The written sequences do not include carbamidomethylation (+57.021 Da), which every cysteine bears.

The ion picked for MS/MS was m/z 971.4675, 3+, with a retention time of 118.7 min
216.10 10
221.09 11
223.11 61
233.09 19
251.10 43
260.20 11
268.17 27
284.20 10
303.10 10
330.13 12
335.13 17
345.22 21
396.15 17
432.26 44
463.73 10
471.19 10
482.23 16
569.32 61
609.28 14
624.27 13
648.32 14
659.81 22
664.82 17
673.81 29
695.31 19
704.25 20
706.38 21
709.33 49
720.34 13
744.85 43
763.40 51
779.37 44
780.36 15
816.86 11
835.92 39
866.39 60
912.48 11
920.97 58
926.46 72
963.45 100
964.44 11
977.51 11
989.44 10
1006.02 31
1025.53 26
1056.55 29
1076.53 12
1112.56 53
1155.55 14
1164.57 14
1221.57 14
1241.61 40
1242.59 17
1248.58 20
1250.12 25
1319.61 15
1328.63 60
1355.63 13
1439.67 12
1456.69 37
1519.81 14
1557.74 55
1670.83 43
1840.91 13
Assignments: y3+ +GIR (345.22), y4+ +S (432.26), y5+ +H (569.32), y6+ +H (706.38), y7+ +G (763.40), y8+ +Y (926.46), y8++ (463.73), y9+ +V (1025.53), y10+ +S (1112.56), y11+ +E (1241.61), y12+ +S (1328.63), y12++ (664.82), y14+ +TQ (1557.74), y14++ (779.37), y15+ +L (1670.83), y15++ (835.92), y17+ +GI (1840.91), y17++ (920.97), y18++ +L (977.51), y19++ +G (1006.02), y20++ +T (1056.55), y22++ +TD (1164.57), y24++ +GN (1250.12), b2+ +YS (251.10), b4+ +YG (471.19), b13+ (1355.63), b14+ +T (1456.69), y13-NH3++ (720.34), b2-H2O+ (233.09), b3-H2O+ (396.15), b14-NH3+ (1439.67), a2+ (223.11), int NT (216.10), int YG (221.09), int LGI (284.20), int YGN (335.13)
Match: YSYGNTDTGLGILTQSESVYGHHSGIR (near certain, 99%)
Formula: C126H190N36O44
Monoisotopic mass: 2911.3737 Da
Precursor mass error: +2.4 ppm
Explained intensity: 64%
Organism: Caenorhabditis elegans
Observed mass: 2911.381 Da
Residues the ladder does not order: Y1-S2, T6-D7, G11-I12, G25-R27

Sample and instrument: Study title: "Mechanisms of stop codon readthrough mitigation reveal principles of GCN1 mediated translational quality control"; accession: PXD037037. The study's record names Caenorhabditis elegans and Homo sapiens. Enzyme: trypsin. Instrument used: Q Exactive HF. Fragmentation used: HCD.